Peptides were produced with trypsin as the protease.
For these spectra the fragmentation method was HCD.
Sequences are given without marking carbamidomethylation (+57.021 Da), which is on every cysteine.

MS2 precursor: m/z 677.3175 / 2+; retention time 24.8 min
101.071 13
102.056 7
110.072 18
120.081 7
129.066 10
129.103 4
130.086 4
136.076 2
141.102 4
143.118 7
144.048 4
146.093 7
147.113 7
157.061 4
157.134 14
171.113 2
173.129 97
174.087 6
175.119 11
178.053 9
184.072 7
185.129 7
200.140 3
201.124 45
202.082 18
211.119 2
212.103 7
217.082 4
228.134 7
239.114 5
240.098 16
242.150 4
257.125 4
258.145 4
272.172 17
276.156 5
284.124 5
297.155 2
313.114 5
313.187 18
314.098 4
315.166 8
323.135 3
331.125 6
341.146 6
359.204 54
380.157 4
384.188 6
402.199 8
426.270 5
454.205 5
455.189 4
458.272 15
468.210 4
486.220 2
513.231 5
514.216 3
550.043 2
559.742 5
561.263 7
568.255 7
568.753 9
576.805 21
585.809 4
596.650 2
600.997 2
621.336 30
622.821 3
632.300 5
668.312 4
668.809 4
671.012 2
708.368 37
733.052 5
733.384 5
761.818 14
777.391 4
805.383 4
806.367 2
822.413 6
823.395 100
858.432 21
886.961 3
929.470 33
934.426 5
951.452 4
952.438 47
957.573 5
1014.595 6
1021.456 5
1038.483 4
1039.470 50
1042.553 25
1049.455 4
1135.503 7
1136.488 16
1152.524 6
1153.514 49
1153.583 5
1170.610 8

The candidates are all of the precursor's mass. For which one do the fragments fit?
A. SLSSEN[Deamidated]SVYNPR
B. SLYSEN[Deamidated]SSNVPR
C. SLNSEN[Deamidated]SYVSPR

(C)
Count of matched b and y ions: 4 for A, 4 for B and 13 for C.

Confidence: 0.99
Peak identities: 102.056 is imm(E), 136.076 is imm(Y), 173.129 is a2, 174.087 is internal-NS-28, 175.119 is y1, 184.072 is internal-NS-18, 200.140 is internal-LN-28, 201.124 is b2, 202.082 is internal-NS, 217.082 is internal-SE, 228.134 is internal-LN, 272.172 is y2, 297.155 is b3-18, 313.114 is internal-NSE-18, 315.166 is b3, 331.125 is internal-NSE, 359.204 is y3, 384.188 is b4-18, 402.199 is b4, 458.272 is y4, 468.210 is y8-17^2, 513.231 is b5-18, 514.216 is b5-17, 568.255 is y10-18^2, 568.753 is y10-18^2+i, 621.336 is y5, 668.312 is precursor-18^2, 668.809 is precursor-17^2, 708.368 is y6, 805.383 is y7-18, 806.367 is y7-17, 823.395 is y7, 934.426 is y8-18, 952.438 is y8, 1021.456 is y9-18, 1039.470 is y9, 1135.503 is y10-18, 1136.488 is y10-17, 1153.514 is y10